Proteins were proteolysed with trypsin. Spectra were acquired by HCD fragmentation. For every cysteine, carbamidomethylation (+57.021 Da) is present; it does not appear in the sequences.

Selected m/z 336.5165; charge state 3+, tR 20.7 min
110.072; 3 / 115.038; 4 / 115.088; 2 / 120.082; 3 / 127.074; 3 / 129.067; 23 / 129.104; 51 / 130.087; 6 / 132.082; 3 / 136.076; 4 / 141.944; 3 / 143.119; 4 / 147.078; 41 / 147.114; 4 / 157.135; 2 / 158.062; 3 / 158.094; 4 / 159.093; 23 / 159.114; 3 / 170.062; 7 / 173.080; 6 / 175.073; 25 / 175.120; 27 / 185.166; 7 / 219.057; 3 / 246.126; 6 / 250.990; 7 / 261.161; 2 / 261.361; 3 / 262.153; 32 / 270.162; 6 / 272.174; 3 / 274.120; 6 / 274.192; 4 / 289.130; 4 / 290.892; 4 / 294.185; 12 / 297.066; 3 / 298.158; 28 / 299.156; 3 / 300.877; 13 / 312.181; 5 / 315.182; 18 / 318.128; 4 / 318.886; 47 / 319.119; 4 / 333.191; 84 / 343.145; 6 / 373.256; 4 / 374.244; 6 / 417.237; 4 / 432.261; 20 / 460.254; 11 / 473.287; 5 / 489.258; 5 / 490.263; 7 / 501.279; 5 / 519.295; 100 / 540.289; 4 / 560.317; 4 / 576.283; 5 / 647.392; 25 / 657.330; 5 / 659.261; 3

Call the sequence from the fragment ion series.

With a charge of 3+, the precursor at m/z 336.5165 amounts to 1006.528 Da as a neutral molecule.

The y series goes from the C-terminus, and its starting value is water plus a proton (19.018):
y1 175.120: +156.102 = R
y2 262.153: +87.033 = S
y3 333.191: +71.038 = A
y4 432.261: +99.070 = V
y5 519.295: +87.034 = S
y6 647.392: +128.097 = K
MH+ minus the last y ion: 360.14 = a gap, not read here

b series, reading in from the N-terminus, initial value a proton (1.007):
b2 175.073: +174.066 = maybe S + S
b 576.283: +401.210 = a gap, not read here

Between the cleavages of b 175.073 and y 647.392, by the precursor mass: 186.08 = W

Combined: <174.066>WKSVASR. These steps give only the mass of each gap.

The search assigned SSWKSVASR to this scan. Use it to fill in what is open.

174.066: SS, 174.064 by calculation
Peptide mass: 1006.520 Da (calculated).

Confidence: near certain, 99%
Explained peaks: y5 = 519.295; y3 = 333.191; a2 = 147.078; y2 = 262.153; y1 = 175.120; b2 = 175.073; y6 = 647.392; immonium W = 159.093; y4 = 432.261; y3-H2O = 315.182; internal SW-CO = 246.126; internal SW = 274.120; b3-H2O = 343.145; y5-H2O = 501.279; b5 = 576.283; y7^2+ = 417.237; y1-NH3 = 158.094